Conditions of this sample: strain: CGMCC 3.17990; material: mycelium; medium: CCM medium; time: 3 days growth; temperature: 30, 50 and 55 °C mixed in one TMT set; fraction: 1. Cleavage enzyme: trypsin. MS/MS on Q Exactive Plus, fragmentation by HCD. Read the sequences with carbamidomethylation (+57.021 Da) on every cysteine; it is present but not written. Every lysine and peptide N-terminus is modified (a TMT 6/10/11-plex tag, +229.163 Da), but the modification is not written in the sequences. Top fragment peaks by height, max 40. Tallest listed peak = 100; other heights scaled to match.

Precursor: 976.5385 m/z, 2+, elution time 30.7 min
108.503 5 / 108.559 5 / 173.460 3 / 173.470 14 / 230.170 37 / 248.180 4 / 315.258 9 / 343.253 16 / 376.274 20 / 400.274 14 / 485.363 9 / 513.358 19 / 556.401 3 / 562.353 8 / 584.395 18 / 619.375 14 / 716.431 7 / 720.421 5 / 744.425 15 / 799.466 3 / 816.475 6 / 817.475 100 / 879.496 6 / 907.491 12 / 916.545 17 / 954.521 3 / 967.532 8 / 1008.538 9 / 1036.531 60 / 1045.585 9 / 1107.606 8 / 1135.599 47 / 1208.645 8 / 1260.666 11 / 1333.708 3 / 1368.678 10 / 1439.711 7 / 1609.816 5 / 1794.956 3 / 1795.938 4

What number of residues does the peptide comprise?
A total of 13 residues.

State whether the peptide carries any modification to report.
None to report.

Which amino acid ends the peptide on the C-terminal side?
K (lysine).

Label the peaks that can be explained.
tag ion	230.170
a1	315.258
b1	343.253
y1	376.274
b2	400.274
a3	485.363
b3	513.358
a4	556.401
y2	562.353
b4	584.395
y3	619.375
a5	716.431
y4	720.421
b5	744.425
y5-H2O	799.466
y5	817.475
a6	879.496
b6	907.491
y6	916.545
p-H2O++	967.532
a7	1008.538
b7	1036.531
y7	1045.585
a8	1107.606
b8	1135.599
y8	1208.645
b10	1333.708
y9	1368.678
y10	1439.711
y12	1609.816

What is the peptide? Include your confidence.
LGLACYEVPTGWK, probability 0.99

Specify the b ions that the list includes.
b1, b2, b3, b4, b5, b6, b7, b8 and b10.

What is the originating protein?
Phosphoglucomutase (CTHT_0010310, G0S0K2, Chaetomium thermophilum), residues 338 to 350.